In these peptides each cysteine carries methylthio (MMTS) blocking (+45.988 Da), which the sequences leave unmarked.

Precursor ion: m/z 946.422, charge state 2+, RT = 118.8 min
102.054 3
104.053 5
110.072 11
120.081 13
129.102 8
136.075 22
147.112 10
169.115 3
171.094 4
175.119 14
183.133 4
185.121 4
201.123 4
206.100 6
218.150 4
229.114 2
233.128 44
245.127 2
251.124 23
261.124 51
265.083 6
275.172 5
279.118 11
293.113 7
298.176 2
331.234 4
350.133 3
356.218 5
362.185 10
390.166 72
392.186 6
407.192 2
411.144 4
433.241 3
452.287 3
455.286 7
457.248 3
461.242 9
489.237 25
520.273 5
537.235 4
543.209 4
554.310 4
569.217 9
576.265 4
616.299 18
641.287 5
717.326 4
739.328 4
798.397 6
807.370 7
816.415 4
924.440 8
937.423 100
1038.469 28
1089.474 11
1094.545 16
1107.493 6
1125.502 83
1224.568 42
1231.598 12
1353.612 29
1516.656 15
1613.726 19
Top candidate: MFPYEVSTPTGISASCR (prob. 0.99)
Modifications: only the fixed ones; Elemental formula: C81H126N20O26S3; Calculated mass: 1890.8314 Da; Matched intensity: 73%; Cleavages seen: 10 of 16; Observed mass: 1890.829 Da; Residues the ladder does not order: M1-F2, P3-Y4, P9-T10, G11-I12, S13-A14, S15-C16
Assignments: imm E 102.054, imm M 104.053, imm F 120.081, imm Y 136.075, y1 175.119, int IS 201.123, int PY-CO 233.128, int FP 245.127, a2 251.124, int PY 261.124, b2 279.118, int YE 293.113, int PYE 390.166, y3 411.144, int PYEV 489.237, int FPYE 537.235, y5 569.217, int PYEVS 576.265, y7 739.328, y15²⁺ 807.370, y9 937.423, y10 1038.469, y11-H2O 1107.493, y11 1125.502, y12 1224.568, y13 1353.612, y15 1613.726

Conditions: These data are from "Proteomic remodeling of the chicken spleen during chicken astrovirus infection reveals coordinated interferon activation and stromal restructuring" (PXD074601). Organism of origin: Gallus gallus. Experimental condition: strain: specific-pathogen-free White Leghorn; material: spleen; time: 4 days post-infection. Enzymatic digestion was performed using trypsin. Instrument = Q Exactive.